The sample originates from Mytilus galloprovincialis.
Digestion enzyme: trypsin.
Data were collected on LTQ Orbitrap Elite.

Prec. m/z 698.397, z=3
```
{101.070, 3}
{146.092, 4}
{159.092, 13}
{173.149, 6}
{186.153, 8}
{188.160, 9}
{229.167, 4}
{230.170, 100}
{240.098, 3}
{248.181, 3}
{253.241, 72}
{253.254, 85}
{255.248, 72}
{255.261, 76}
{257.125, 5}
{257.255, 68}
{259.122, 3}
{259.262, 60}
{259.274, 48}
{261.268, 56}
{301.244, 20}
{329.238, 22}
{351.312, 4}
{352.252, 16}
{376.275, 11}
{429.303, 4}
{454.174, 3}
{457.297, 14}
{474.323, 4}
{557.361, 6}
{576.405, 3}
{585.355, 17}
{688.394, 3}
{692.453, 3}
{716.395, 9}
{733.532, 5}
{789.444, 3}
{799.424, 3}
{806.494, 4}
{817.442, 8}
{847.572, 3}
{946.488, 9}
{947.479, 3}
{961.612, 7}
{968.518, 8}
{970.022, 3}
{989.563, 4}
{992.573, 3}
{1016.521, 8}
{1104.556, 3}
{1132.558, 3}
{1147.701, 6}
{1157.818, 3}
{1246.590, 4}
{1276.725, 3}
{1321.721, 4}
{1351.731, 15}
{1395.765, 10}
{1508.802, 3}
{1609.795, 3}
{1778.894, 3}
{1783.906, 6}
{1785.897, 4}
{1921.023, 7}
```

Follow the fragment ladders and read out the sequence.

The precursor ion (m/z 698.397, charge 3+) has a neutral mass of 2092.169 Da.

Stepping through the y ions from the C-terminus, beginning from water plus a proton (19.018):
y1 376.275: +357.257 = K(+229.16)
y2 733.532: +357.257 = K(+229.16)
y3 847.572: +114.040 = N
y4 961.612: +114.040 = N
y5 1147.701: +186.089 = W
y6 1276.725: +129.024 = E
y8 1508.802: +232.077 = tentatively M + T, order unknown
Subtract the last y ion from the whole peptide (MH+): 584.37 = a stretch that the mass alone does not identify

b ladder (N-terminus first), start = proton (1.007):
b1 329.238: +328.231 = V with the terminal +229.16
b2 457.297: +128.059 = Q
b3 585.355: +128.058 = Q
b4 716.395: +131.040 = M
b5 817.442: +101.047 = T
b6 946.488: +129.046 = E
b7 1132.558: +186.070 = W
b8 1246.590: +114.032 = N
Step from the last b ion to MH+ less water: 828.58 = a stretch that the mass alone does not identify

So the match is (tmt)-VQQMTEWNNK(tmt)K(tmt), and its mass works out to 2092.171 Da.

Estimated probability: 99%
Labelled peaks: {"101.07": "immonium Q", "159.09": "immonium W", "230.17": "intact tag", "301.24": "a1", "329.24": "b1", "376.28": "y1", "429.30": "a2", "457.30": "b2", "557.36": "a3", "585.36": "b3", "716.40": "b4", "733.53": "y2", "789.44": "a5", "799.42": "b5-18", "817.44": "b5", "847.57": "y3", "946.49": "b6", "961.61": "y4", "1132.56": "b7", "1147.70": "y5", "1246.59": "b8", "1276.73": "y6", "1508.80": "y8"}